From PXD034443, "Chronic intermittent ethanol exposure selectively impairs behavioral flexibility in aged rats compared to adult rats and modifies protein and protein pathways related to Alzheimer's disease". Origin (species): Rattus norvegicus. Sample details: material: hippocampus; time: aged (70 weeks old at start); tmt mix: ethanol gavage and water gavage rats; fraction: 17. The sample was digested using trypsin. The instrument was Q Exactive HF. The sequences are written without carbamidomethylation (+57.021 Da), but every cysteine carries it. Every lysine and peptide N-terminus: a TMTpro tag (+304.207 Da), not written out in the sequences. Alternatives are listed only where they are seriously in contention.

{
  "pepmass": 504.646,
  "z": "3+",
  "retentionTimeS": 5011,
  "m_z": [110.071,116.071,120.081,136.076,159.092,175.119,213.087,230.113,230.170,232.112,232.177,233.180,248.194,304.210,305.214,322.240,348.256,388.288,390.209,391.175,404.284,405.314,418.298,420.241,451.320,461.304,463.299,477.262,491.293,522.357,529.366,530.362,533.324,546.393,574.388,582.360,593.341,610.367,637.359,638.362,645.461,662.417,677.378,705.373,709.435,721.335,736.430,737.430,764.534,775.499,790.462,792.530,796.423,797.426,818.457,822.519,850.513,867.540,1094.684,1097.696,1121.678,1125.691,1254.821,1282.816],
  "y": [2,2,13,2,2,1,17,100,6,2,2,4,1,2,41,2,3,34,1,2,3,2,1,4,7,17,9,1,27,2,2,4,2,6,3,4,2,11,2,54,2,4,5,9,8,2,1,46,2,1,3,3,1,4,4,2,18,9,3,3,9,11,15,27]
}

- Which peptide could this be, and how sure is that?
  WFVLKPN (confidence 95%)

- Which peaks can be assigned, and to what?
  {"230.11": "y2", "662.42": "y3", "775.50": "y4", "491.29": "b1", "638.36": "b2", "737.43": "b3", "850.51": "b4", "1282.82": "b5", "213.09": "y2-NH3", "463.30": "a1", "610.37": "a2", "709.44": "a3", "822.52": "a4", "1254.82": "a5", "530.36": "KP internal", "546.39": "LK internal", "645.46": "VLK internal", "792.53": "FVLK internal", "120.08": "immonium F", "159.09": "immonium W", "305.21": "whole tag"}

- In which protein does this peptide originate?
  Switching B-cell complex subunit SWAP70 (Swap70, D3ZRE7), residues 231 to 237 (not unique: other genes encoding it, 1).

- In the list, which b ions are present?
  b1, b2, b3, b4 and b5.

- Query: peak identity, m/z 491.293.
  m/z 491.293: b1, the first residue (W), charge 1+.